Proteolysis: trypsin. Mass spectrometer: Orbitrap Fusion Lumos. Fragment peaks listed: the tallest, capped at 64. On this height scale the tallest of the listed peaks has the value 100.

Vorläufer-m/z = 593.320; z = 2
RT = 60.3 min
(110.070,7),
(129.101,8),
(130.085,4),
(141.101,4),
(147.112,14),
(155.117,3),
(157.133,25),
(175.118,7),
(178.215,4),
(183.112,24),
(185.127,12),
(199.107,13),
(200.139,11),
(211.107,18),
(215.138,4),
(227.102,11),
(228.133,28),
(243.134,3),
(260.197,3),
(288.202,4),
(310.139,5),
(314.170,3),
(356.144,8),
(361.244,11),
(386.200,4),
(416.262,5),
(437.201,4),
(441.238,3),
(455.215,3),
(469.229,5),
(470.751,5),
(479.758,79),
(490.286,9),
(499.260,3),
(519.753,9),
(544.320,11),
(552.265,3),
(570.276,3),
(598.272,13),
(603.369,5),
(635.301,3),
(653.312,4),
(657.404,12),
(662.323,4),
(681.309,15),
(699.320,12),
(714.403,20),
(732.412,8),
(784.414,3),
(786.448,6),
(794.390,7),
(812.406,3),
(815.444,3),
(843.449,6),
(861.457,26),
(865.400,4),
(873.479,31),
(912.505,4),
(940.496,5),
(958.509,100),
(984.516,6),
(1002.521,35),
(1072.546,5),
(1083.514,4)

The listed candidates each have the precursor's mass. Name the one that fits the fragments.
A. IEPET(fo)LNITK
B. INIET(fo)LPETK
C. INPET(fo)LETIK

(C)

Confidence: 90%
Ion assignments:
| m/z | ion |
|---|---|
| 129.101 | y1-H2O+ |
| 130.085 | y1-NH3+ |
| 147.112 | y1+ |
| 199.107 | internal PE-CO |
| 200.139 | a2+ |
| 211.107 | b2-NH3+ |
| 215.138 | internal TI |
| 227.102 | internal PE |
| 228.133 | b2+ |
| 243.134 | internal T(fo)L |
| 260.197 | y2+ |
| 356.144 | internal PET(fo) |
| 361.244 | y3+ |
| 437.201 | b4-NH3+ |
| 469.229 | internal PET(fo)L |
| 470.751 | y8-H2O++ |
| 479.758 | y8++ |
| 490.286 | y4+ |
| 598.272 | internal PET(fo)LE |
| 603.369 | y5+ |
| 699.320 | internal PET(fo)LET |
| 714.403 | y6-H2O+ |
| 732.412 | y6+ |
| 843.449 | y7-H2O+ |
| 861.457 | y7+ |
| 940.496 | y8-H2O+ |
| 958.509 | y8+ |
| 1072.546 | y9+ |